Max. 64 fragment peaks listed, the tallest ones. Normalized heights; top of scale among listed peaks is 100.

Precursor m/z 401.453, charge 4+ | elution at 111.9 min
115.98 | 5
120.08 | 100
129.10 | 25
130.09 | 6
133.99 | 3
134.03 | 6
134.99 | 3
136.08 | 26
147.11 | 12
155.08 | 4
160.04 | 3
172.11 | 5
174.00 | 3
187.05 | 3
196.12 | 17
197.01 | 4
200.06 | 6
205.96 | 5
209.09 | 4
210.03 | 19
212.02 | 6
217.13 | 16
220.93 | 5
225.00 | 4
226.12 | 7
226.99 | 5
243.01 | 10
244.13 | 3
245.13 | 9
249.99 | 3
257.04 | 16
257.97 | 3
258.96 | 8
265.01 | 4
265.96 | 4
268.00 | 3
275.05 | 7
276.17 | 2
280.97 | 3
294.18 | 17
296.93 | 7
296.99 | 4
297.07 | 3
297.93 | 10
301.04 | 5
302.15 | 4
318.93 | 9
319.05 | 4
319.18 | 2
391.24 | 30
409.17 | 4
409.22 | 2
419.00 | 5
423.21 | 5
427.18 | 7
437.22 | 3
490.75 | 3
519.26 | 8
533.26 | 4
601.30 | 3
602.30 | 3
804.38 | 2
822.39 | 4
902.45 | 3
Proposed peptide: DKDGKPGFYGFPFK, probability 0.90
Molecular formula: C78H107N17O20
Intensity explained: 55%
Bond coverage: 6 of 13
Measured neutral mass: 1601.783 Da
Assignments:
- immonium F, 120.08
- y3, 391.24
- immonium Y, 136.08
- y1-H2O, 129.10
- y2, 294.18
- y3^2, 196.12
- internal FP-CO, 217.13
- y1, 147.11
- internal FP, 245.13
- b2-H2O, 226.12
- y1-NH3, 130.09
- b8^2, 423.21
- internal PGF, 302.15
- internal PG, 155.08
- b10^2, 533.26
- b2, 244.13
- y2-H2O, 276.17

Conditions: Digestion was done with trypsin. The instrument used was Q Exactive.